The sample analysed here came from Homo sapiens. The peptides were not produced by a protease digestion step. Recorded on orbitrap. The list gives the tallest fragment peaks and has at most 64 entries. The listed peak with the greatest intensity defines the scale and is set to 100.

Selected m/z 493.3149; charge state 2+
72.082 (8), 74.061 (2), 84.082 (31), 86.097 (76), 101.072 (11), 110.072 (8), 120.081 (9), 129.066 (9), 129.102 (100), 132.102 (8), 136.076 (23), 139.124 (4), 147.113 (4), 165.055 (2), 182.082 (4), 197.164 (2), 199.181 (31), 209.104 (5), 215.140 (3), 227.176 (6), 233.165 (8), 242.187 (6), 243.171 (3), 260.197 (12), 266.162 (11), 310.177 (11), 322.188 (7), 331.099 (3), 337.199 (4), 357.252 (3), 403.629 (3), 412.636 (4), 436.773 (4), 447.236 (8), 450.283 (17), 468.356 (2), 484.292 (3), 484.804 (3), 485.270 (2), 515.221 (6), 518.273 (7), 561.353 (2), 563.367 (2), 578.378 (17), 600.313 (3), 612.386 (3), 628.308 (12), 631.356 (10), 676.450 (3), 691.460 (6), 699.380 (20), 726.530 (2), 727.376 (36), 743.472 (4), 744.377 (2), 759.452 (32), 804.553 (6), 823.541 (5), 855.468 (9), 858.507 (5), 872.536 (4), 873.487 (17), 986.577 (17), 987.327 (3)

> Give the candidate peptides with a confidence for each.
LLKLAHKY
Match confidence: high

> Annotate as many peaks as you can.
84.082 → Imm-K-NH3
86.097 → Imm-L/I
110.072 → Imm-H
136.076 → Imm-Y
182.082 → y1
199.181 → a2
227.176 → b2
310.177 → y2
322.188 → int. LAH
337.199 → int. AHK
436.773 → y7 2+
447.236 → y3
450.283 → int. KLAH
468.356 → b4
484.804 → p-NH3 2+
518.273 → y4
631.356 → y5
676.450 → b6
759.452 → y6
804.553 → b7
872.536 → y7

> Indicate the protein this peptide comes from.
Large ribosomal subunit protein eL8 (RPL7A, P62424), residues 95 to 102.

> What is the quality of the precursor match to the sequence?
The m/z calculates to 493.3133, so the error is +3.3 ppm.

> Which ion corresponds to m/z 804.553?
That's b7 at m/z 804.553, in other words the first 7 residues (LLKLAHK), charge 1+.